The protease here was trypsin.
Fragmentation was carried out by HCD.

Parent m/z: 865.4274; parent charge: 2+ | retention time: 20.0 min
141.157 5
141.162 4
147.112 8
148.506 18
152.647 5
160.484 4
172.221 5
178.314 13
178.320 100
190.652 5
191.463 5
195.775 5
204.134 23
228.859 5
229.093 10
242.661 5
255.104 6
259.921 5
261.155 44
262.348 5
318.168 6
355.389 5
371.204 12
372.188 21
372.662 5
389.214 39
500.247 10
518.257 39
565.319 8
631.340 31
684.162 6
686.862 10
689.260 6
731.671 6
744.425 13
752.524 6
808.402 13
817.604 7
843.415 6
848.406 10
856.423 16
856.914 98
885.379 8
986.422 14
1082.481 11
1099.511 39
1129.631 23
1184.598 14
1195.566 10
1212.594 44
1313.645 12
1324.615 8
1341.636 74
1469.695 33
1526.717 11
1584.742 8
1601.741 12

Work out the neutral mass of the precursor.
(m/z − 1.00728) × 2 = 1728.840 Da.

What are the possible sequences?
NNEQDRQTLLEQGGK (very strong, 99%)

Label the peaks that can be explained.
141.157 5 unassigned
141.162 4 unassigned
147.112 8 y1
148.506 18 unassigned
152.647 5 unassigned
160.484 4 unassigned
172.221 5 unassigned
178.314 13 unassigned
178.320 100 unassigned
190.652 5 unassigned
191.463 5 unassigned
195.775 5 unassigned
204.134 23 y2
228.859 5 unassigned
229.093 10 b2
242.661 5 unassigned
255.104 6 unassigned
259.921 5 unassigned
261.155 44 y3
262.348 5 unassigned
318.168 6 unassigned
355.389 5 unassigned
371.204 12 y4-H2O
372.188 21 y4-NH3
372.662 5 unassigned
389.214 39 y4
500.247 10 y5-H2O
518.257 39 y5
565.319 8 y10++
631.340 31 y6
684.162 6 unassigned
686.862 10 y12++
689.260 6 unassigned
731.671 6 unassigned
744.425 13 y7
752.524 6 unassigned
808.402 13 y14++
817.604 7 unassigned
843.415 6 unassigned
848.406 10 unassigned
856.423 16 parent-H2O++
856.914 98 parent-NH3++
885.379 8 b7
986.422 14 b8
1082.481 11 b9-NH3
1099.511 39 b9
1129.631 23 y10
1184.598 14 a10
1195.566 10 b10-NH3
1212.594 44 b10
1313.645 12 a11
1324.615 8 b11-NH3
1341.636 74 b11
1469.695 33 b12
1526.717 11 b13
1584.742 8 unassigned
1601.741 12 unassigned

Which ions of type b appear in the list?
b2, b7, b8, b9, b10, b11, b12 and b13.

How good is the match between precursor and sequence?
The theoretical value, m/z 865.4268, yields a relative error of +0.7 ppm.

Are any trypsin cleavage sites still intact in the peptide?
1 found, after R6.

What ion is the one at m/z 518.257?
m/z 518.257 is assigned as y5, that is, the last 5 residues (EQGGK), charge 1+.